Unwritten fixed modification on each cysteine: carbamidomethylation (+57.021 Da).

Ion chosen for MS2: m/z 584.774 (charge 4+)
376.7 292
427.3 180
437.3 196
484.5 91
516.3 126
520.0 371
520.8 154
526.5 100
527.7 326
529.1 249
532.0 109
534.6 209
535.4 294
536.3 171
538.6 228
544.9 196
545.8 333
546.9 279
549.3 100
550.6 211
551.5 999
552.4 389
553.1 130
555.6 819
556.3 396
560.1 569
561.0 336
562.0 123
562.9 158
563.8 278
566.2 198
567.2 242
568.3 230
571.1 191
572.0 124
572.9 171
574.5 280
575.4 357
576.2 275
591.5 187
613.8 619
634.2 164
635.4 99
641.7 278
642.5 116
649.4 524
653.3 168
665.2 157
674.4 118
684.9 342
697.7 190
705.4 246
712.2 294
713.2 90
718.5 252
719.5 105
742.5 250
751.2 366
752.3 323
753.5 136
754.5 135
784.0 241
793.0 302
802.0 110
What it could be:
1. QADVPAAVTDAAATT(ph)PAAEDAATK - 80%
2. QADVPAAVTDAAAT(ph)TPAAEDAATK - 5%
3. something unlisted - 15%
Localization is not certain.
From protein: Neuromodulin (Gap43, P06837)
Protein positions: 158-181
Fragment annotation under the best match:
m/z 555.6: b12 2+
m/z 560.1: parent-H3PO4 4+
m/z 591.5: b13 2+
m/z 613.8: y12 2+
m/z 634.2: y6
m/z 649.4: y13 2+
m/z 653.3: b7
m/z 684.9: y14 2+
m/z 705.4: y7
m/z 742.5: y15 2+
m/z 793.0: y16 2+

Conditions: Taxonomy: Mus musculus. Recorded for this sample: material: hippocampus; time: 9 months of age; extract: TiO2-enriched phosphopeptides. The peptides come from proteins digested with trypsin. MS2 spectra: CID, acquired on LTQ Orbitrap Elite. The fragment scans are low resolution (about ±0.5 m/z).